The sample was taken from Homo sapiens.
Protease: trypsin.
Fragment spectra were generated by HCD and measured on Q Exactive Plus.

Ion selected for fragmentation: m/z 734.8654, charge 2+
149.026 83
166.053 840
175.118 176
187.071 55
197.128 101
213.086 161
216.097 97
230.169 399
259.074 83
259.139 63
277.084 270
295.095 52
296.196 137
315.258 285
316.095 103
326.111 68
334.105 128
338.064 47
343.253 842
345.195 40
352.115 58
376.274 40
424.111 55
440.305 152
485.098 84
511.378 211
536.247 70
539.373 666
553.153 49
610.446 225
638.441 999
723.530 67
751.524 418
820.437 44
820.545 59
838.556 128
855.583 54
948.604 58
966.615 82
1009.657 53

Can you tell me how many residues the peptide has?
It contains 11 residues.

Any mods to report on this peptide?
Yes, modified as follows: a TMT 6/10/11-plex tag on the N-terminus, trioxidation on C8 and oxidation on M11.

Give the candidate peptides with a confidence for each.
[TMT6plex]-LPVVISQC[Trioxidation]GEM[Oxidation] (prob. 90%)

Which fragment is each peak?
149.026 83 ?
166.053 840 y1
175.118 176 ?
187.071 55 internal-GE
197.128 101 internal-PV
213.086 161 ?
216.097 97 internal-SQ
230.169 399 whole tag
259.074 83 ?
259.139 63 ?
277.084 270 y2-H2O
295.095 52 y2
296.196 137 internal-PVV
315.258 285 a1
316.095 103 ?
326.111 68 ?
334.105 128 y3-H2O
338.064 47 internal-C[Trioxidation]GE
343.253 842 b1
345.195 40 ?
352.115 58 y3
376.274 40 ?
424.111 55 internal-SQC[Trioxidation]G
440.305 152 b2
485.098 84 y4-H2O
511.378 211 a3
536.247 70 ?
539.373 666 b3
553.153 49 ?
610.446 225 a4
638.441 999 b4
723.530 67 a5
751.524 418 b5
820.437 44 ?
820.545 59 b6-H2O
838.556 128 b6
855.583 54 ?
948.604 58 b7-H2O
966.615 82 b7
1009.657 53 ?

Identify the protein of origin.
Peptidyl-prolyl cis-trans isomerase H (PPIH, O43447), residues 167 to 177.

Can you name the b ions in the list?
b1, b2, b3, b4, b5, b6 and b7.

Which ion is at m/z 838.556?
m/z: 838.556 | Ion: b6 | Description: the first 6 residues (LPVVIS), charge 1+